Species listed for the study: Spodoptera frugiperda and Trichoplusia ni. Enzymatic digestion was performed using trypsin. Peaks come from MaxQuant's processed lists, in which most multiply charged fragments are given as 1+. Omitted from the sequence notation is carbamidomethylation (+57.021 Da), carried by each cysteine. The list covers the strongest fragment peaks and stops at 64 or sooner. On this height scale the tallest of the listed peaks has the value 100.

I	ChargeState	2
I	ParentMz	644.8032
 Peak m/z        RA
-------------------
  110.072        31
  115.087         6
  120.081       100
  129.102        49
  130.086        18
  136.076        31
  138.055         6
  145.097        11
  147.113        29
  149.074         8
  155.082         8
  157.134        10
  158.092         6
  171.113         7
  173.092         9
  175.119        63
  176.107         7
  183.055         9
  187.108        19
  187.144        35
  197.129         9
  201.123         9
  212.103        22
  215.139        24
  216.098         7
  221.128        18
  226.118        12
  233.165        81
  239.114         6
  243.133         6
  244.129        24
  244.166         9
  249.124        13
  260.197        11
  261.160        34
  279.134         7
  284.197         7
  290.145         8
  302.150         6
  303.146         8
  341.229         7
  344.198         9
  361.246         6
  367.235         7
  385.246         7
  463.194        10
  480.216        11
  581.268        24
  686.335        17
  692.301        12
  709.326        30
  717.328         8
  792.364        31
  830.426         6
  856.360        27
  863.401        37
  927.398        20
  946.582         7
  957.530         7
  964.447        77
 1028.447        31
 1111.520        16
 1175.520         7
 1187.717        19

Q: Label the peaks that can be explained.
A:
120.08,immonium F
145.10,int TA-CO
155.08,int TA-H2O
158.09,y1-NH3+
173.09,int TA
175.12,y1+
221.13,int FT-CO
233.17,a2+
249.12,int FT
261.16,b2+
290.15,y2+
344.20,b3-H2O+
463.19,y3-NH3+
480.22,y3+
581.27,y4+
692.30,y5-NH3+
709.33,y5+
792.36,b7-NH3+
856.36,y6+
863.40,y7-CH4SO+
927.40,y7+
964.45,y8-CH4SO+
1028.45,y8+
1111.52,y9-CH4SO+
1175.52,y9+

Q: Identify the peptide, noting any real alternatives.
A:
1. IFTAM[+15.9949]QTW[+3.9949]DR (confidence 0.90)